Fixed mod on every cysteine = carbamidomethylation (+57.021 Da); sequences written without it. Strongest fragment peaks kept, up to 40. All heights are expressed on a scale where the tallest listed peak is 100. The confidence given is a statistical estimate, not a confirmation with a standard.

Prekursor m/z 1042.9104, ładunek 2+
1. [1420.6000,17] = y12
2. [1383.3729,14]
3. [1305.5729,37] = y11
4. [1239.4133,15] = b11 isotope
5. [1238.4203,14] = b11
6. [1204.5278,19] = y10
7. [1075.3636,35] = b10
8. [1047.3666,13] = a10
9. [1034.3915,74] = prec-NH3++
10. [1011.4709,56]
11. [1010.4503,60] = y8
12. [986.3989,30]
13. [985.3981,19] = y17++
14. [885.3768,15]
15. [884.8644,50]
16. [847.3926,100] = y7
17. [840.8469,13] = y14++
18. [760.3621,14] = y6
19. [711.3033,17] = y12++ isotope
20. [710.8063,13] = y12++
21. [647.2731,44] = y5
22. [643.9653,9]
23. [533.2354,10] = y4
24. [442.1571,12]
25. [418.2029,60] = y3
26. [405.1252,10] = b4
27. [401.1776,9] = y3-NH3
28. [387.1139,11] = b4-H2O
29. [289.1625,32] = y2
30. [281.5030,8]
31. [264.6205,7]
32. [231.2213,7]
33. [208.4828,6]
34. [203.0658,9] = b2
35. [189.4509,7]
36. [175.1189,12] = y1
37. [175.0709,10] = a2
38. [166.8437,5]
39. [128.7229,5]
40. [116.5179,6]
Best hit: DSDSMEDTGHYSINDENR
Confidence: firm
PTMs: none | Chemical formula: C81H121N25O38S | Calculated monoisotopic mass: 2083.8025 Da | Cleavages seen: 14 of 17 | Residues whose order the peaks leave open: D3-S4, M5-E6, G9-H10

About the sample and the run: The sample originates from Homo sapiens. Proteolysis: trypsin. Ions fragmented via HCD.